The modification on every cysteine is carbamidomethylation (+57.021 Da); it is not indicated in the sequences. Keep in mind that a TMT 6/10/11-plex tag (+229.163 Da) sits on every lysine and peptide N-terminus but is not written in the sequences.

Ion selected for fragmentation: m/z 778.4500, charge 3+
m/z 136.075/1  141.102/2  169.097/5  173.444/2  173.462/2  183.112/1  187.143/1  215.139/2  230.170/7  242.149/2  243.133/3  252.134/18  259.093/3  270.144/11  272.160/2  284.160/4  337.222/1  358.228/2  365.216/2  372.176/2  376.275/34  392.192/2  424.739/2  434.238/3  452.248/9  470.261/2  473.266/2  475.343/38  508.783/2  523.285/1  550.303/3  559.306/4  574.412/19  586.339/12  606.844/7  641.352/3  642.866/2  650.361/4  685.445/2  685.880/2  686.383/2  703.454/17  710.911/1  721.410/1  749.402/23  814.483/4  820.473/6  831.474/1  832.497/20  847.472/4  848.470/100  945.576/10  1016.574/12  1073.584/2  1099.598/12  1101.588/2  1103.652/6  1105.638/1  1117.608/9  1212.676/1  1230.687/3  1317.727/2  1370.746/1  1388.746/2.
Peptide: QLDYVPATISALEEVVK (confidence 99%)
Elemental formula: C101[13C]8H179N21[15N]2O32
Monoisotopic mass: 2332.3296 Da
Precursor error: -0.6 ppm
Matched intensity: 81%
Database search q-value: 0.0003
Neutral mass: 2332.328 Da
Matched peaks: 376.275 -> y_1 +K | 475.343 -> y_2 +V | 574.412 -> y_3 +V | 703.454 -> y_4 +E | 832.497 -> y_5 +E | 945.576 -> y_6 +L | 1103.652 -> y_8 +SA | 358.228 -> b_1 +Q | 586.339 -> b_3 +LD | 749.402 -> b_4 +Y | 848.470 -> b_5 +V | 1117.608 -> b_8 +PAT | 1230.687 -> b_9 +I | 1317.727 -> b_10 +S | 685.445 -> y_4-H2O | 814.483 -> y_5-H2O | 1099.598 -> b_8-H2O | 1212.676 -> b_9-H2O | 1370.746 -> b_11-H2O | 721.410 -> a_4 | 820.473 -> a_5 | 141.102 -> int. PA-CO | 169.097 -> int. PA | 187.143 -> int. TI-CO | 215.139 -> int. TI | 243.133 -> int. LE | 252.134 -> int. PAT-H2O | 259.093 -> int. EE | 270.144 -> int. PAT | 272.160 -> int. ISA | 372.176 -> int. LEE | 470.261 -> int. PATIS | 136.075 -> Imm-Y | 230.170 -> whole tag

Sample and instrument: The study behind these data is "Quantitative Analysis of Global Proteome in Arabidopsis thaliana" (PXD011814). In terms of species, the sample is from Arabidopsis thaliana. Recorded for this sample: material: seedling. Peptides were generated by digestion with trypsin. Precursors were fragmented using HCD; instrument: Q Exactive.